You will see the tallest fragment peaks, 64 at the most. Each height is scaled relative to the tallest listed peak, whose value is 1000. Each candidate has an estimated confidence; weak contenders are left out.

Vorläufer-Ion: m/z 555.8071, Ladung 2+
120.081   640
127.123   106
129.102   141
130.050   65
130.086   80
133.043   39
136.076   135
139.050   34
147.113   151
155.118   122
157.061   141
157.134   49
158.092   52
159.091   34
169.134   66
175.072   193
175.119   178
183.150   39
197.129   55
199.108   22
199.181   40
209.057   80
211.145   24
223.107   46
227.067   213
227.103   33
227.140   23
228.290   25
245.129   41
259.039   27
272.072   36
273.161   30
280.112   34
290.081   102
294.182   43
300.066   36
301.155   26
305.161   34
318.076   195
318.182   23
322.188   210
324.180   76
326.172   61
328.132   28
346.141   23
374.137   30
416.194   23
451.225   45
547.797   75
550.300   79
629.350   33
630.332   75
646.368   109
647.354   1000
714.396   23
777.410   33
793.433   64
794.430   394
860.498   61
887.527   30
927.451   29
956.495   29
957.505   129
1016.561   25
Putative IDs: {"(+26)-KYFPLNFR": "medium"}
Neutral mass: 1109.600 Da
Assigned peaks: 175.119 = y1, 322.188 = y2, 646.368 = y5, 793.433 = y6, 956.495 = y7, 155.118 = b1, 318.182 = b2, 158.092 = y1-NH3, 305.161 = y2-NH3, 301.155 = b2-NH3, 127.123 = a1, 120.081 = Imm-F, 136.076 = Imm-Y

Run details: The sample derives from Bombyx mori. Experimental condition: material: whole animal; time: egg, freshly laid (white); stage: egg. Digestion of the proteins employed trypsin. Instrument: Orbitrap Exploris 480; fragmentation: HCD.